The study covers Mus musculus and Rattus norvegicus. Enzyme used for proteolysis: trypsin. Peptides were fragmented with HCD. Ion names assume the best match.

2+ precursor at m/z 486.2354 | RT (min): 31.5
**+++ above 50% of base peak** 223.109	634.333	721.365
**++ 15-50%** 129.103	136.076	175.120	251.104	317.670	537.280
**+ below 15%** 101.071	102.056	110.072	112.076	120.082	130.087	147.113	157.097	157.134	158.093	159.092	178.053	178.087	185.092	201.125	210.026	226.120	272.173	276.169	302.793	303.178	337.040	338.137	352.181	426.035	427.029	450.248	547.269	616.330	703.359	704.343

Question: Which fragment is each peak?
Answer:
175.120  y(1)
303.178  y(2)
450.248  y(3)
537.280  y(4)
634.333  y(5)
317.670  y(5)^2
721.365  y(6)
251.104  b(2)
338.137  b(3)
158.093  y(1)-NH3
703.359  y(6)-H2O
704.343  y(6)-NH3
352.181  y(6)-H2O^2
223.109  a(2)
157.097  internal-SP-CO
185.092  internal-SP
101.071  immonium Q
120.082  immonium F
136.076  immonium Y

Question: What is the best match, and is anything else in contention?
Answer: SYSPSFQR
How sure: 99%